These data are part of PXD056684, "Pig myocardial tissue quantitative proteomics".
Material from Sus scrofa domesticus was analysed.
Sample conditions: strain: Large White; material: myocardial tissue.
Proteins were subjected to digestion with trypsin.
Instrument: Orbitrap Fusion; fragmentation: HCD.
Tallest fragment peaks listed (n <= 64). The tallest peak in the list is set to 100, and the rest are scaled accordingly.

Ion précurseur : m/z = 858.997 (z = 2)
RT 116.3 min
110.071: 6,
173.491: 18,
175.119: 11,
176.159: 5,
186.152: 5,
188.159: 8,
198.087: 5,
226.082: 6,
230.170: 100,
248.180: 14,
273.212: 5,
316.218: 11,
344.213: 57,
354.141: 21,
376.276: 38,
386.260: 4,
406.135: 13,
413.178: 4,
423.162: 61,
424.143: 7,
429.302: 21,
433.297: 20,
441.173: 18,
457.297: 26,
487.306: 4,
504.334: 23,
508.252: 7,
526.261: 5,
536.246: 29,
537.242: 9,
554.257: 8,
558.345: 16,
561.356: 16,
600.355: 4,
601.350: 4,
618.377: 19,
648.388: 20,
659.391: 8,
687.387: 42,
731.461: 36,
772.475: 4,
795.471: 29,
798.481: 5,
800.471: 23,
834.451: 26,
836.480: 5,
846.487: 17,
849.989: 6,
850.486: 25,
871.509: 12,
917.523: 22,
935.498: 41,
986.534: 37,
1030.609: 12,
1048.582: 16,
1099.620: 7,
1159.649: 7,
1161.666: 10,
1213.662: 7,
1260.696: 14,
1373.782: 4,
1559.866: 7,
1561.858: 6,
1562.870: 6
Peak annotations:
- 230.17: cleaved tag
- 344.21: b1
- 687.39: b4
- 376.28: y1
- 986.53: b7
- 731.46: y4
- 457.30: b2
- 850.49: precursor-NH3 2+
- 800.47: b5
- 504.33: y2
- 917.52: y6
- 429.30: a2
- 618.38: y3
- 846.49: y5
- 558.35: b3
- 1260.70: y9
- 871.51: b6
- 1030.61: y7
- 316.22: a1
- 659.39: a4
- 1213.66: b9
- 1099.62: b8
- 1159.65: y8
- 849.99: precursor-H2O 2+
- 601.35: y3-NH3
- 772.48: a5
- 1373.78: y10
- 487.31: y2-NH3
What it could be:
#1 (+229.16)-NITEIADLNQK(+229.16) 0.99
Modifications: a TMT 6/10/11-plex tag on the N-terminus and a TMT 6/10/11-plex tag on K11
Share of listed intensity explained: 56%
Bonds covered: 10 of 10
Precursor neutral mass: 1715.979 Da
Order not fixed by the main ion series: none